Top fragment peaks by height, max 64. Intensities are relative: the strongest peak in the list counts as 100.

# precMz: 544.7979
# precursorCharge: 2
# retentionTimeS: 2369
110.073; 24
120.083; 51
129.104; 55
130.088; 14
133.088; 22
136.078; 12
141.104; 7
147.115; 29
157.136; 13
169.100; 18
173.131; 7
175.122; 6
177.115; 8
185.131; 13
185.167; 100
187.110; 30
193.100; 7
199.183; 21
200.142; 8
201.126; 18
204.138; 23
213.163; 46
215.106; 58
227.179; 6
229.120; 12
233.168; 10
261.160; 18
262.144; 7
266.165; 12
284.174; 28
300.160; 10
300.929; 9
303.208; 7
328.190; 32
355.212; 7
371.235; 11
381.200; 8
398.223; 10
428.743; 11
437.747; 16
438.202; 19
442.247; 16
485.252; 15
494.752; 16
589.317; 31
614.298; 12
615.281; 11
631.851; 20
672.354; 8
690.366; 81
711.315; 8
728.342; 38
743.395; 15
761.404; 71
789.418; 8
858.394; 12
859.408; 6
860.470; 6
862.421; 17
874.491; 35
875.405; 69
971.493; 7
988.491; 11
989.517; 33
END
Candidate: VDLATFSAHK, confident
PTMs: none | Molecular formula: C49H77N13O15 | Calculated monoisotopic mass: 1087.5662 Da | Precursor mass error: +13.8 ppm | Backbone bonds with an ion: 9 of 9 | Taxon: Carnobacterium maltaromaticum | Observed mass: 1087.581 Da | Stretches of unproven order: none
Fragment annotation: 110.073: imm. H | 120.083: imm. F | 129.104: y1-H2O | 130.088: y1-NH3 | 147.115: y1 | 157.136: internal-LA-CO | 185.131: internal-LA | 187.110: a2 | 201.126: internal-DL-CO | 215.106: b2 | 229.120: internal-DL | 266.165: y2-H2O | 284.174: y2 | 300.160: internal-DLA | 328.190: b3 | 355.212: y3 | 428.743: y8-H2O(2+) | 437.747: y8(2+) | 442.247: y4 | 589.317: y5 | 672.354: y6-H2O | 690.366: y6 | 743.395: y7-H2O | 761.404: y7 | 874.491: y8 | 989.517: y9

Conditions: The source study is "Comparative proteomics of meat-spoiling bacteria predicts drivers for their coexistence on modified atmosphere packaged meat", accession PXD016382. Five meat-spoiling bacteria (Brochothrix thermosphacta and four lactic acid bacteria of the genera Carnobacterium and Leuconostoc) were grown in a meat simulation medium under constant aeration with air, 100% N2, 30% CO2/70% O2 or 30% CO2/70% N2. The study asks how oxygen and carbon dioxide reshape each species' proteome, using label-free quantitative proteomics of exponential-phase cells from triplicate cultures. Experimental condition: material: bacterial cells; medium: meat simulation medium; time: exponential growth phase. Proteins were proteolysed with trypsin. MS instrument: Q Exactive HF-X | fragmentation: HCD.